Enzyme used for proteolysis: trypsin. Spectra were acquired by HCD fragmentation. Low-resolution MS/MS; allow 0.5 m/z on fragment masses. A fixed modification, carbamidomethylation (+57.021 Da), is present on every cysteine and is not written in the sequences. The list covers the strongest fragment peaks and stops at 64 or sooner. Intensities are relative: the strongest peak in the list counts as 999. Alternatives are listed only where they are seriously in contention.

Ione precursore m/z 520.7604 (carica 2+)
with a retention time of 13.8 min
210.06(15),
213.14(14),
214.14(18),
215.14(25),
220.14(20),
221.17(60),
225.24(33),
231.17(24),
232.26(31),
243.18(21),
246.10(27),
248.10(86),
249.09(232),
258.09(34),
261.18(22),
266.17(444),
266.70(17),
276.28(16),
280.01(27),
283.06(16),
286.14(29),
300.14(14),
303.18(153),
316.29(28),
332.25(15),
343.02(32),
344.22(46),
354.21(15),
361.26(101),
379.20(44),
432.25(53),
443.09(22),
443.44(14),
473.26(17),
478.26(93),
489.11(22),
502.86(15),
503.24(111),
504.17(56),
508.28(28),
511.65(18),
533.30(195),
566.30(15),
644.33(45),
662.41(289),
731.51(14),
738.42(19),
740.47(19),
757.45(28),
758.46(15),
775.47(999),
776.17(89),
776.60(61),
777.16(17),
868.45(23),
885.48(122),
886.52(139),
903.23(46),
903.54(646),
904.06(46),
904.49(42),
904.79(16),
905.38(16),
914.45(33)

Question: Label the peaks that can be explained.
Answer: 232.26 y2, 303.18 y3, 432.25 y4, 533.30 y5, 662.41 y6, 775.47 y7, 903.54 y8, 266.17 b2, 379.20 b3, 508.28 b4, 738.42 b6, 215.14 y2-NH3, 286.14 y3-NH3, 644.33 y6-H2O, 757.45 y7-H2O, 885.48 y8-H2O, 886.52 y8-NH3, 248.10 b2-H2O, 249.09 b2-NH3, 361.26 b3-H2O

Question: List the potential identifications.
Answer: HQLETEAGR
Probability: 0.99

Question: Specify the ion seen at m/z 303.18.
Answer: Ion: y3. m/z: 303.18. Corresponds to the last 3 residues (AGR), charge 1+.

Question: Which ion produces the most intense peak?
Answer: mz=775.47; ion=y7; description=the last 7 residues (LETEAGR), charge 1+